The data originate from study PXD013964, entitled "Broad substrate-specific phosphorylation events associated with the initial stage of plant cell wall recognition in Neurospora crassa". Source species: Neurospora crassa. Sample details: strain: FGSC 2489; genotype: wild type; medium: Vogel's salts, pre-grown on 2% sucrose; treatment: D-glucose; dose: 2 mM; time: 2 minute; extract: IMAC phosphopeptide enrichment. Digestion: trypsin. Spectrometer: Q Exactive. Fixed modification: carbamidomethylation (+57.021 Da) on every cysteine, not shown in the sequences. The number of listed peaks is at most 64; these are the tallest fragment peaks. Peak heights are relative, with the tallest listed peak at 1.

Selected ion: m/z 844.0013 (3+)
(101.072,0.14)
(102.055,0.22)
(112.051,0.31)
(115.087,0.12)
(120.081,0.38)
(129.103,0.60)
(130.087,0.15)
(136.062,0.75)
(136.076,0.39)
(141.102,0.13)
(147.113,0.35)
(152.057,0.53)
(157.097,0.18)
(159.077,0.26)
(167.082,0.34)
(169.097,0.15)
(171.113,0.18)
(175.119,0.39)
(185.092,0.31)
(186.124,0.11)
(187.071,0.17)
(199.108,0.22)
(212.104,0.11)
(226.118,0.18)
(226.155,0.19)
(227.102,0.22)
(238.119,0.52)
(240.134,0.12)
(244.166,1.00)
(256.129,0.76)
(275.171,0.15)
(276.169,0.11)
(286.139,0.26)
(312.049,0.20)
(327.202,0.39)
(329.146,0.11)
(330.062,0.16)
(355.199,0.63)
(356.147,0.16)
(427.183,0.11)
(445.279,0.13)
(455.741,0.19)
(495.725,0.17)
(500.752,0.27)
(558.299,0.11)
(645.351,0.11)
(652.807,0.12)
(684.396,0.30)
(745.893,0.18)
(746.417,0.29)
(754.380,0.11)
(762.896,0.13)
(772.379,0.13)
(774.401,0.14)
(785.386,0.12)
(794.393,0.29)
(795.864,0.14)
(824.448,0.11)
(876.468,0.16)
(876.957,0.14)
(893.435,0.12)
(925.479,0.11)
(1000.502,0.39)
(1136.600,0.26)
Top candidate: ASGDS[Phospho]DEEMGGVDAEPEEAEAVGAK
Confidence: likely
Runners-up: AS[Phospho]GDSDEEMGGVDAEPEEAEAVGAK - unlikely
These differ only in where the modification sits.
Protein match: SP-RING-type domain-containing protein (NCU03968, Q7RZA1)
Location: 177-201
Taxon: Neurospora crassa
What each peak is under the best match: 102.055: imm. E | 129.103: y1-H2O | 130.087: y1-NH3 | 147.113: y1 | 159.077: b2 | 275.171: y3 | 445.279: y5 | 500.752: y10++ | 645.351: y7 | 774.401: y8 | 1000.502: y10